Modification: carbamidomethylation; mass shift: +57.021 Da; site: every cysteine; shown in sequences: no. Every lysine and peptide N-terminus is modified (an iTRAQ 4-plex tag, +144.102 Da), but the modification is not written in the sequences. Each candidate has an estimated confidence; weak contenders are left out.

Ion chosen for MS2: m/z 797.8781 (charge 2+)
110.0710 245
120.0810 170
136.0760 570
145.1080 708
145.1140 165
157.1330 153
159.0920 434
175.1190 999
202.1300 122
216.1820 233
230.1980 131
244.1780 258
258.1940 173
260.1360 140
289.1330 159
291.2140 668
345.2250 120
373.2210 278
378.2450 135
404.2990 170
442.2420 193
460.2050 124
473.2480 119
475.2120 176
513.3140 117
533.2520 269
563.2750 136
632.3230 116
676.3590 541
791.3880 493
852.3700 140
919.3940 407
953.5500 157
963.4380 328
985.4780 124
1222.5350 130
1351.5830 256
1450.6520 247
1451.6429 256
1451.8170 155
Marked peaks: 145.1080 [tag ion]; 159.0920 [immonium W]; 175.1190 [y1]; 216.1820 [a1]; 244.1780 [b1]; 289.1330 [y2-17]; 345.2250 [a2]; 373.2210 [b2]; 475.2120 [y3-17]; 533.2520 [b3]; 563.2750 [y4]; 632.3230 [b4]; 676.3590 [y5]; 791.3880 [y6]; 919.3940 [b7]; 963.4380 [y8]; 1222.5350 [y10]; 1351.5830 [y11]
Sequences that fit:
1. VECVGDDIAWMR (very high)
Modified residues: only the fixed ones
Explained intensity: 57%
Cleavages seen: 8 of 11
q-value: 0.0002
Species: Mus musculus
Observed mass: 1593.742 Da
Residues whose order the peaks leave open: G5-D6, A9-M11

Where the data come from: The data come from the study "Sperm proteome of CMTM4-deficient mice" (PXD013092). The sample was taken from Mus musculus. Conditions of this sample: material: sperm; itraq mix: Cmtm4 knockout and wild type. The proteins had been digested by trypsin. Instrument for these spectra: Q Exactive.